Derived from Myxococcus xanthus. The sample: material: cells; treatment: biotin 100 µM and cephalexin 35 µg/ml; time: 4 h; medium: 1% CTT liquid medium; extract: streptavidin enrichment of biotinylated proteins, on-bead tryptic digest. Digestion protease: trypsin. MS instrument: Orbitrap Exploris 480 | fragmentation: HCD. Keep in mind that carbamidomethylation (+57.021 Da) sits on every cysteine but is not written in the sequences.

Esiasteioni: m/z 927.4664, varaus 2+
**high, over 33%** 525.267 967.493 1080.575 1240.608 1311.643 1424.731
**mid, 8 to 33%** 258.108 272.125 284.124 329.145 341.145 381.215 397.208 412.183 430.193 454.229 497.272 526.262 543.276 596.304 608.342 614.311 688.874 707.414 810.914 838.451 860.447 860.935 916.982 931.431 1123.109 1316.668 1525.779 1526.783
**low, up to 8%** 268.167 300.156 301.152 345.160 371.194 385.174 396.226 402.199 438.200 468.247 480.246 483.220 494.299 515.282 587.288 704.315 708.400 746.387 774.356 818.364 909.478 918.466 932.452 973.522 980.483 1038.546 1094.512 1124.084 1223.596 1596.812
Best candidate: GAEATLACIEMVNLYAK, 0.90
Explained intensity: 69% | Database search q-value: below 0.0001
Ions assigned: 381.22 -> y3; 494.30 -> y4; 608.34 -> y5; 707.41 -> y6; 838.45 -> y7; 967.49 -> y8; 1080.58 -> y9; 1240.61 -> y10; 1311.64 -> y11; 1424.73 -> y12; 1525.78 -> y13; 1596.81 -> y14; 258.11 -> b3; 329.15 -> b4; 430.19 -> b5; 543.28 -> b6; 614.31 -> b7; 1223.60 -> y10-NH3; 412.18 -> b5-H2O; 525.27 -> b6-H2O; 596.30 -> b7-H2O; 301.15 -> a4; 402.20 -> a5; 515.28 -> a6; 918.47 -> precursor-H2O++; 272.13 -> internal AEA; 345.16 -> internal LAC; 1526.78 -> y13 M+1